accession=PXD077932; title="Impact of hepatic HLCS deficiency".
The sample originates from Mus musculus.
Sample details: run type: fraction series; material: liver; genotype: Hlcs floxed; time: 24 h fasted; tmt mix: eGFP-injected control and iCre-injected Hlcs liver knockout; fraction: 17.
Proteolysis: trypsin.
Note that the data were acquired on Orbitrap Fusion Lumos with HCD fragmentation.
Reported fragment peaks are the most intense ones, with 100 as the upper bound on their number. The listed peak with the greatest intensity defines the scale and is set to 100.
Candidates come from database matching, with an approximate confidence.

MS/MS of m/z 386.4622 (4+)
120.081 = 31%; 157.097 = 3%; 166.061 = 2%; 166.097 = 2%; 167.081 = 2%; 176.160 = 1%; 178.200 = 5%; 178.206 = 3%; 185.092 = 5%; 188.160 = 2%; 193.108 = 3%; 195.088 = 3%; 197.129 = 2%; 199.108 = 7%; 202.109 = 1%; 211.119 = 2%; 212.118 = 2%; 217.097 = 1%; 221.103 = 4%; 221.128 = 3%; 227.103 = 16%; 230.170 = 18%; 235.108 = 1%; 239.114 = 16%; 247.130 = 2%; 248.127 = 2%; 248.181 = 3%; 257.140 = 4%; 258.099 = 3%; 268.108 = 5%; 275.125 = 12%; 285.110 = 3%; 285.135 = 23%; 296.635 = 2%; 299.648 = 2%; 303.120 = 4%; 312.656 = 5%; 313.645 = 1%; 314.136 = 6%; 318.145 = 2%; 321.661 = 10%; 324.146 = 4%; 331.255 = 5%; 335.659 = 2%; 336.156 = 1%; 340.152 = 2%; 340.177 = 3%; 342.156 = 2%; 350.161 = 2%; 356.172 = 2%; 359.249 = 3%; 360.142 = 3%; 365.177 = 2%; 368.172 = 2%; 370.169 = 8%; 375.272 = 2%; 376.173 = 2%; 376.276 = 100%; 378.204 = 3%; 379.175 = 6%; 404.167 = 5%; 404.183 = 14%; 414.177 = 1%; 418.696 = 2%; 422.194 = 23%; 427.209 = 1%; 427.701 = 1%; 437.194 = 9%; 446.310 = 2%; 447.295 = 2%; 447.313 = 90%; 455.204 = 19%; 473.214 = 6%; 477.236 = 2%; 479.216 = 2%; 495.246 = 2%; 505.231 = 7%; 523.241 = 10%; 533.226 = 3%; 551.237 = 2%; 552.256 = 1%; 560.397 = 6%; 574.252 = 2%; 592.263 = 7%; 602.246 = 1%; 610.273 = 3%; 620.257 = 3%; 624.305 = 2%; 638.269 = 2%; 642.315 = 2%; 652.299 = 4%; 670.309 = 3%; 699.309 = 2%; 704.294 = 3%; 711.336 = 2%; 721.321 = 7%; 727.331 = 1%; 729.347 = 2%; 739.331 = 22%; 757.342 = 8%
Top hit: FHHTFSPEIAK[+229.1629]
ID confidence: 0.99
Modified residues: a TMT 6/10/11-plex tag on K11 | Bond coverage: 9 of 10 | From protein: Protein disulfide-isomerase A4 (Pdia4, P08003) | Location: 329-339 | Residues whose order the peaks leave open: F1-H2
What each peak is: 120.081: imm F, 157.097: SP-CO internal, 167.081: SP-H2O internal, 185.092: SP internal, 199.108: PE-CO internal, 211.119: HT-CO internal, 217.097: FS-H2O internal, 221.103: HT-H2O internal, 227.103: PE internal, 230.170: whole tag, 235.108: FS internal, 239.114: HT internal, 247.130: HH-CO internal, 257.140: a2, 275.125: HH internal, 285.135: b2, 314.136: SPE internal, 318.145: TFS-H2O internal, 335.659: b5^2, 336.156: TFS internal, 359.249: y1-NH3, 370.169: b6-H2O^2, 376.173: HHT internal, 376.276: y1, 379.175: b6^2, 404.183: b3-H2O, 418.696: b7-H2O^2, 422.194: b3, 427.701: b7^2, 447.313: y2, 473.214: HTFS internal, 495.246: a4, 505.231: b4-H2O, 523.241: b4, 560.397: y3, 642.315: a5, 652.299: b5-H2O, 670.309: b5, 729.347: a6, 739.331: b6-H2O, 757.342: b6